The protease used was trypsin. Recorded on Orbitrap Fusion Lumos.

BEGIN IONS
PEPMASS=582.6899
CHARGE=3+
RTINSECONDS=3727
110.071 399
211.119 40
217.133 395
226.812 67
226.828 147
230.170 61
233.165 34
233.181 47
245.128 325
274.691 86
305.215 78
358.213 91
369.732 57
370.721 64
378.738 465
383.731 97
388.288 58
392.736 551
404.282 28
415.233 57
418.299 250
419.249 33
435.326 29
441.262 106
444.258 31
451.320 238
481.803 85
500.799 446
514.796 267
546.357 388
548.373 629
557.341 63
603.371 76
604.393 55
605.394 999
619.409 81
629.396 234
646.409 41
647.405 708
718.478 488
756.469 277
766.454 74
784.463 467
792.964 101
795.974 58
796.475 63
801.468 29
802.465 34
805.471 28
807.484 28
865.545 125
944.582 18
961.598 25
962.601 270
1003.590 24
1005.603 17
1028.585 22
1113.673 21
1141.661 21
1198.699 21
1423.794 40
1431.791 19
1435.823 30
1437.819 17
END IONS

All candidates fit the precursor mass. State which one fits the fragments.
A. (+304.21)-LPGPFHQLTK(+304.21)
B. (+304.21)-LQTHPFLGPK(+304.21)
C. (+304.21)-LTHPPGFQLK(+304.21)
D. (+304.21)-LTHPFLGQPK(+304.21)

Answer: B
Match counts for b and y ions: 2 for A, 18 for B, 2 for C and 5 for D.

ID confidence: 99%
Ion assignments: 451.320: y1 +K(+304.21) | 548.373: y2 +P | 274.691: y2++ | 605.394: y3 +G | 718.478: y4 +L | 865.545: y5 +F | 962.601: y6 +P | 481.803: y6++ | 418.299: b1 +(+304.21)-L | 546.357: b2 +Q | 647.405: b3 +T | 784.463: b4 +H | 392.736: b4++ | 441.262: b5++ +P | 1028.585: b6 +F | 514.796: b6++ | 1141.661: b7 +L | 1198.699: b8 +G | 629.396: b3-H2O | 766.454: b4-H2O | 383.731: b4-H2O++ | 619.409: a3 | 756.469: a4 | 1113.673: a7 | 217.133: internal-PF-CO | 245.128: internal-PF | 358.213: internal-PFL | 415.233: internal-PFLG | 110.071: immonium H | 305.215: intact tag